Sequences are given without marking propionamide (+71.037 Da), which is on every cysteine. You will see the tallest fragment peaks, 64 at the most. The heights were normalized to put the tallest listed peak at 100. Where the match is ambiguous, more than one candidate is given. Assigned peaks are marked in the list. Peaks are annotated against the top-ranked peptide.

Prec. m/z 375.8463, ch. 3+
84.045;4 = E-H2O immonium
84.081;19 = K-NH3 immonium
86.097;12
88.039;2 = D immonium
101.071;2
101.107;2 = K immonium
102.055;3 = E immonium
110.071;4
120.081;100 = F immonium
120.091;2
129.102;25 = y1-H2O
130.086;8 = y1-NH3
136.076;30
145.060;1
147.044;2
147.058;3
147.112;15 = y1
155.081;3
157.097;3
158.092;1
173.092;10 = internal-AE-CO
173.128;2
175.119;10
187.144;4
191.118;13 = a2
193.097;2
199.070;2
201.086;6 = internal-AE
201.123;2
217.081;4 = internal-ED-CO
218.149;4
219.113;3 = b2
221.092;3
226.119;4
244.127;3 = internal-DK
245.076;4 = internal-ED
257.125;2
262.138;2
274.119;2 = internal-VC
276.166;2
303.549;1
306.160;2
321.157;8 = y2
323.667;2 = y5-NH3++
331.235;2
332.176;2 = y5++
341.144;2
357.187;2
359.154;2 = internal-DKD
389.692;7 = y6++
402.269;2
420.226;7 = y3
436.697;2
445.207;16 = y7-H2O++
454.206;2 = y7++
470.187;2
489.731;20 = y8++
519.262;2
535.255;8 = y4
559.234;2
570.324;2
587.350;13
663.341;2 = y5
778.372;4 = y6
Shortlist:
1. FAEDKDVCK | 0.99
Monoisotopic mass: 1124.5172 Da; Precursor mass error: -0.1 ppm; Share of listed intensity explained: 68%; Protein: Albumin (ALB, P02769); Location: 332-340; Neutral mass: 1124.517 Da; Order not fixed by the main ion series: none

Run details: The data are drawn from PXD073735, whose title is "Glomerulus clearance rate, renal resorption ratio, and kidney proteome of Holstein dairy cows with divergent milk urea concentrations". The sample was sourced from Bos taurus. Conditions of this sample: strain: German Holstein; material: kidney cortex and medulla; medium: total mixed ration, 15% crude protein. Protease for the digest: trypsin. Measurements were performed with Q Exactive HF as the instrument.